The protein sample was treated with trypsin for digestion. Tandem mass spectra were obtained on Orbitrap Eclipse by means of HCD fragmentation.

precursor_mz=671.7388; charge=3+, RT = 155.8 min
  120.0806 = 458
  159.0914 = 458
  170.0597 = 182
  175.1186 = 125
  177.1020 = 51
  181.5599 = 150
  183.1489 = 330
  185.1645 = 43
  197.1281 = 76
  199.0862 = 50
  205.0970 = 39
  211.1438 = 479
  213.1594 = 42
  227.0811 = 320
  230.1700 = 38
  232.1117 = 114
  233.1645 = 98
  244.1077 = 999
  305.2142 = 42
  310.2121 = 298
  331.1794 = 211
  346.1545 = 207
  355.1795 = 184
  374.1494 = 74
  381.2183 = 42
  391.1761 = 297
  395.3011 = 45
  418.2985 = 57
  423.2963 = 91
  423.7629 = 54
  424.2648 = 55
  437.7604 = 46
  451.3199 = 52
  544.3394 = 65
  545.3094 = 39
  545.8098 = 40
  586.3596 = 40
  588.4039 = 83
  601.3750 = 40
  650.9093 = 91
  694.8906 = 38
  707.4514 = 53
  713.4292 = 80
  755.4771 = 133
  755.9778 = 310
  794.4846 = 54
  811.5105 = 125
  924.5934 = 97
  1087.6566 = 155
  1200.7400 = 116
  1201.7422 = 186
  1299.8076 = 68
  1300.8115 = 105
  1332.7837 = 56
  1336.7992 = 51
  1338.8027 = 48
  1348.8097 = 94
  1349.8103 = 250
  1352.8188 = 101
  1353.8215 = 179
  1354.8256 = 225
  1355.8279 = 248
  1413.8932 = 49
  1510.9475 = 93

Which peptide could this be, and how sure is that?
1. WGFIPLVIYLGFK(tmtpro)R (99%)

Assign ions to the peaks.
- y1, 175.1186
- y4, 811.5105
- y5, 924.5934
- y6, 1087.6566
- y7, 1200.7400
- y8, 1299.8076
- y10 2+, 755.4771
- b2, 244.1077
- b3, 391.1761
- y4-NH3, 794.4846
- internal PLV, 310.2121
- internal IPLV, 423.2963
- internal PLVIY, 586.3596
- Imm-F, 120.0806
- Imm-W, 159.0914
- intact tag, 305.2142
- y8 iso1, 1300.8115

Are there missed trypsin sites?
1, on the C-terminal side of K13.

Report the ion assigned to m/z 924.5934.
The identity of the m/z 924.5934 peak is y5: the last 5 residues (LGFKR), charge 1+.